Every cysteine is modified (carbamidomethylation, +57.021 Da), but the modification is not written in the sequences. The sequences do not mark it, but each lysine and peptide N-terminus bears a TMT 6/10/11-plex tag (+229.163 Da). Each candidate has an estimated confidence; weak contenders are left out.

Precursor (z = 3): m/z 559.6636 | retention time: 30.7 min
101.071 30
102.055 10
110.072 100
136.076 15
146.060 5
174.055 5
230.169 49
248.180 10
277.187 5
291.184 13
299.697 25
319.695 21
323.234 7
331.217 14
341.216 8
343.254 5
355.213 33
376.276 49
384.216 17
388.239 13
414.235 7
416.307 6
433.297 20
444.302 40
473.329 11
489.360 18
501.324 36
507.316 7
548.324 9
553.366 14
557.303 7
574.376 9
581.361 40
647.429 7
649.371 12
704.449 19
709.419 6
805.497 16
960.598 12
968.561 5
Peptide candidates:
1. TLHQYTGSALK (99%)
Mods: only the fixed ones
Calculated monoisotopic mass: 1675.9663 Da
Backbone bonds with an ion: 9 of 10
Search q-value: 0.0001
Source protein: E3 ubiquitin-protein ligase UBR2 (UBR2, Q8IWV8)
Species: Homo sapiens
Precursor neutral mass: 1675.969 Da
Residues the ladder does not order: S8-A9
Peaks accounted for:
- imm Q, 101.071
- imm H, 110.072
- imm Y, 136.076
- cleaved tag, 230.169
- b3^2+, 291.184
- b1, 331.217
- b4^2+, 355.213
- y1, 376.276
- a2, 416.307
- b2, 444.302
- y2, 489.360
- a3, 553.366
- b3, 581.361
- y4, 647.429
- y5, 704.449
- b4, 709.419
- y6, 805.497
- y7, 968.561

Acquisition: Sample organism: Homo sapiens. The sample: strain: A549; material: cells; time: 3 days after transfection; medium: DMEM with 10% fetal calf serum; mixed conditions: siControl and siKMT9alpha knock-down, 4 replicates each. Protease for the digest: trypsin. Measured on Q Exactive (HCD).